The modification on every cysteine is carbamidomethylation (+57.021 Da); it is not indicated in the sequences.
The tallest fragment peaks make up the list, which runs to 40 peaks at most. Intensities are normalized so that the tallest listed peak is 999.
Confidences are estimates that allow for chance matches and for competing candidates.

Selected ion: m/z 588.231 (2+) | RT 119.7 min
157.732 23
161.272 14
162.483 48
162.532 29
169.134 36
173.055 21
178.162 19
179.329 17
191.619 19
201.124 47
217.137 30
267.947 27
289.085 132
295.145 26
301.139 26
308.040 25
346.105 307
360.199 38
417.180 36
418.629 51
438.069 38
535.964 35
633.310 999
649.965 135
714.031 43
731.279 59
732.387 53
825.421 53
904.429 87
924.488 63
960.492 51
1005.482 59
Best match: [Acetyl]-MDGVGS[Phospho]FGAGR
Assignment confidence: secure
Modified residues: acetylation on the N-terminus and phosphorylation on S6
Intensity explained: 64%
Backbone bonds with an ion: 4 of 10
Measured neutral mass: 1174.447 Da
Order taken from the database: M1-D2, G5-F7, G8-R11
Identified fragments: 360.199 (y4+) | 731.279 (y7+) | 289.085 (b2+) | 346.105 (b3+) | 633.310 (y7-H3PO4+) | 732.387 (y8-H3PO4+) | 904.429 (y10-H3PO4+) | 173.055 (int. DG)

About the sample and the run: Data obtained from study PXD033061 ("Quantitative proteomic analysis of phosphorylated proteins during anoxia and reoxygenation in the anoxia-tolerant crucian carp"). Organism(s): Carassius carassius. Digested with trypsin. The instrument was Q Exactive.